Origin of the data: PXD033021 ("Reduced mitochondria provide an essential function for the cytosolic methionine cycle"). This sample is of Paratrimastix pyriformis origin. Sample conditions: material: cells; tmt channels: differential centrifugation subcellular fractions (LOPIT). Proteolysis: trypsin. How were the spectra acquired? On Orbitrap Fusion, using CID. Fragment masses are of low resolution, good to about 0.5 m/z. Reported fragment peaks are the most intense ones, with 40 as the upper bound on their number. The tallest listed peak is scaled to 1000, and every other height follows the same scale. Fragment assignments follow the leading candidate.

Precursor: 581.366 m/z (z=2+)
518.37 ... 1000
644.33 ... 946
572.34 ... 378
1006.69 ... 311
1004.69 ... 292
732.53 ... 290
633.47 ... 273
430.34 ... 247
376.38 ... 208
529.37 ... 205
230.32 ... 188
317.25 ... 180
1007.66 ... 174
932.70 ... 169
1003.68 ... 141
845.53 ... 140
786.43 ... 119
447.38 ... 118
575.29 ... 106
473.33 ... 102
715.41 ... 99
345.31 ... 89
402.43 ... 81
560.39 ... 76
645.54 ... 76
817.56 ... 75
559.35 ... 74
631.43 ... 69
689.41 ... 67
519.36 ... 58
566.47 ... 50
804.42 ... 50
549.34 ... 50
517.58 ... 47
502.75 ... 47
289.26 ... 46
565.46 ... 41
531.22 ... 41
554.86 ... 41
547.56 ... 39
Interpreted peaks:
289.26: a1
317.25: b1
376.38: y1
402.43: a2
430.34: b2
447.38: y2
518.37: y3
519.36: y3 M+1
529.37: b3
572.34: parent-H2O++
633.47: y4
644.33: b4
715.41: b5
732.53: y5
786.43: b6
845.53: y6
Rank 1: [TMT6plex]-SIVDAAK[TMT6plex] (confidence 99%)
Modifications: a TMT 6/10/11-plex tag on the N-terminus and a TMT 6/10/11-plex tag on K7; Elemental formula: C46[13C]8H94N10[15N]2O15; From protein: Dynein-1-alpha heavy chain (PAPYR_6141, A0ABQ8UIC2); Protein positions: 3933-3939